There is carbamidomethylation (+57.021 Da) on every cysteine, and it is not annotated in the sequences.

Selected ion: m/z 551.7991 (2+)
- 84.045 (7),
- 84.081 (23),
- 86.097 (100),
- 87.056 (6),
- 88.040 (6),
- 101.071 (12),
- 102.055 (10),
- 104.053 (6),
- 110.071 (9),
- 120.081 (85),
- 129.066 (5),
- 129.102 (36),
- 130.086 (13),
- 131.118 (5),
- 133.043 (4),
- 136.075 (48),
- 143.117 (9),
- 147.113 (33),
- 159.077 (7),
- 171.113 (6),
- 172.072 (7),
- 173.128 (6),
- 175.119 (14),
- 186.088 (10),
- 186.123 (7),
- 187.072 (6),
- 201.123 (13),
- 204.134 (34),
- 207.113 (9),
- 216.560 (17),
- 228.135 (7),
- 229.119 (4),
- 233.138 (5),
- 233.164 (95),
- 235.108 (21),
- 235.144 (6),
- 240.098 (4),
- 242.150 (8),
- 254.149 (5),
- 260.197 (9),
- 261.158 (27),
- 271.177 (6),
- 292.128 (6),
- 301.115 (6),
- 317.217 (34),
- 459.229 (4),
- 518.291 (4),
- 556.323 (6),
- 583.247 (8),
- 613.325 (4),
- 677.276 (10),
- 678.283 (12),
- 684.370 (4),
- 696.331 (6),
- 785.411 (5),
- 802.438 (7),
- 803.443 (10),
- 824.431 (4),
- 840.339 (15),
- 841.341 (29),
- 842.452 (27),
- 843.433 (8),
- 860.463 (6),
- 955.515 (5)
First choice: FLGTASHEIK 0.99
PTMs: none | Formula: C50H79N13O15 | Bonds covered: 7 of 9 | Measured neutral mass: 1101.584 Da | Order not fixed by the main ion series: S6-E8
Interpreted peaks: 84.05 is immonium E-H2O; 84.08 is immonium K-NH3; 86.10 is immonium L/I; 102.06 is immonium E; 110.07 is immonium H; 120.08 is immonium F; 129.10 is y1-H2O; 130.09 is y1-NH3; 143.12 is int LG-CO; 147.11 is y1; 159.08 is int GT; 171.11 is int LG; 233.16 is a2; 260.20 is y2; 261.16 is b2; 613.33 is y5; 684.37 is y6; 785.41 is y7; 824.43 is y8-H2O; 955.52 is y9

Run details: The proteins were cleaved with trypsin. The instrument in this experiment was Q Exactive HF-X; ions were fragmented by HCD.